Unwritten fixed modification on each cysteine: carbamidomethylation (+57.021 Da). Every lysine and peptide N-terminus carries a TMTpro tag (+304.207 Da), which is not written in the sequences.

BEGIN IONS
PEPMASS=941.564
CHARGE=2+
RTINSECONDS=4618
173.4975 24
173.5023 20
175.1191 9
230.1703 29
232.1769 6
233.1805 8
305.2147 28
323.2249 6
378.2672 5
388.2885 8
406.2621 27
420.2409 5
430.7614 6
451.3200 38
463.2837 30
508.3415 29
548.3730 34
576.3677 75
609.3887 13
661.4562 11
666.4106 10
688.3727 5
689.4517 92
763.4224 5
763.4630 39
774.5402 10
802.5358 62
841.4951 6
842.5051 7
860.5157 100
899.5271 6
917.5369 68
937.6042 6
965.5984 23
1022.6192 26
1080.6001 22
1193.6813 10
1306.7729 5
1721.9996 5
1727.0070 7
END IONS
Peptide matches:
  TGILLYGPPGTGK (very high)
Modified residues: only the fixed ones | Chemical formula: C75[13C]14H146N16[15N]4O23 | Calculated mass: 1881.1221 Da | Backbone bonds with an ion: 12 of 12 | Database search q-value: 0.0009 | Species: Rattus norvegicus | Measured neutral mass: 1881.113 Da | Order not shown by the fragments: none
Fragment annotation:
451.3200	y(1)
508.3415	y(2)
609.3887	y(3)
666.4106	y(4)
763.4630	y(5)
860.5157	y(6)
430.7614	y(6) 2+
917.5369	y(7)
1080.6001	y(8)
1193.6813	y(9)
1306.7729	y(10)
406.2621	b(1)
463.2837	b(2)
576.3677	b(3)
689.4517	b(4)
802.5358	b(5)
965.5984	b(6)
1022.6192	b(7)
842.5051	y(6)-H2O
899.5271	y(7)-H2O
378.2672	a(1)
548.3730	a(3)
661.4562	a(4)
774.5402	a(5)
937.6042	a(6)
305.2147	tag ion

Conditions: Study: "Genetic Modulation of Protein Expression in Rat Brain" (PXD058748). The analysed material came from Rattus norvegicus. The sample: material: whole brain. Digestion enzyme: trypsin. For these measurements the instrument was Orbitrap Fusion and fragmentation was done by HCD.